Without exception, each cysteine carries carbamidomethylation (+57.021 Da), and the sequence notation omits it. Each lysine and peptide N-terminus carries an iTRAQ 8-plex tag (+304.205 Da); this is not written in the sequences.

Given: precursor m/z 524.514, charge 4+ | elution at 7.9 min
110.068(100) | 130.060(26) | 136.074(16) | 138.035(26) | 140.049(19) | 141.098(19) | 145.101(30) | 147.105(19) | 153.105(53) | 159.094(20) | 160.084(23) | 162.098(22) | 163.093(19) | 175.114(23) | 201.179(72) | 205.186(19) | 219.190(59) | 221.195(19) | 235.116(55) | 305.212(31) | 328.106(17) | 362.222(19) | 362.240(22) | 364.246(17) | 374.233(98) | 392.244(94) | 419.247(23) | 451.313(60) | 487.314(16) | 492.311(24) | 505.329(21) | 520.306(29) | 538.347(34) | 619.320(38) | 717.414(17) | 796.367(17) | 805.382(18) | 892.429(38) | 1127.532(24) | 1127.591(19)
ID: SLPDDHPHSWTQQSR (0.90)
Elemental formula: C83[13C]7H135N28[15N]O29
Intensity explained: 31%
Cleavages seen: 6 of 14
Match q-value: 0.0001
Residues the ladder does not order: P3-D4, D5-H8, T11-R15
Peaks accounted for: immonium H = 110.068, immonium W = 159.094, intact tag = 305.212, a1 = 364.246, b1 = 392.244, b2-H2O = 487.314, b2 = 505.329, y5 = 619.320, b4 = 717.414, y6 = 805.382, y7 = 892.429

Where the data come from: Biological source: Arachis hypogaea. The sample: run type: fraction series; material: shell; extract: high-pH reversed-phase peptide fraction; itraq channels: mixed treatment conditions. Digestion was done with trypsin. Instrument = TripleTOF 5600.